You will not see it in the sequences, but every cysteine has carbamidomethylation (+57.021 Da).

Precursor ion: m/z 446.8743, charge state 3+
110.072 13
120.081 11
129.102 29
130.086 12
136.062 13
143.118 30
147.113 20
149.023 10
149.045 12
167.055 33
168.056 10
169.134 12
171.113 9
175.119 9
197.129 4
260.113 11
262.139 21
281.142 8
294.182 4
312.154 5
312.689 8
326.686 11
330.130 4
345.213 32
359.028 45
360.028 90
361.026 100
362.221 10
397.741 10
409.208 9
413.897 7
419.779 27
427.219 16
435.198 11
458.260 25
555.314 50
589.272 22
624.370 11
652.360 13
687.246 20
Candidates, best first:
#1 VEHS[Phospho]PGPPPVDK (confidence 0.99)
Modified residues: phosphorylation on S4; Elemental formula: C56H88N15O21P; Theoretical neutral mass: 1337.6017 Da; Matched intensity: 33%; Bond coverage: 5 of 11; Protein match: YY1-associated protein 1 (YY1AP1, Q9H869); Residues: 721-732; Protein's organism: Homo sapiens
Explained peaks:
555.31 → y5+
129.10 → y1-H2O+
458.26 → y4+
589.27 → b6-H3PO4+
262.14 → y2+
687.25 → b6+
147.11 → y1+
652.36 → y6+
110.07 → immonium H
130.09 → y1-NH3+
326.69 → y6++
435.20 → b4-H3PO4+
409.21 → int(PPVD)
312.15 → int(PVD)
294.18 → int(PPV)

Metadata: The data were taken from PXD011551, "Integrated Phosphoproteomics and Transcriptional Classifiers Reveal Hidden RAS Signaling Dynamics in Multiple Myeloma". Organism: Homo sapiens. Conditions of this sample: health: multiple myeloma; strain: AMO-1; extract: phosphopeptide enrichment (Fe3+-IMAC). Digestion was done with trypsin. Note that the data were acquired on Q Exactive Plus with HCD fragmentation.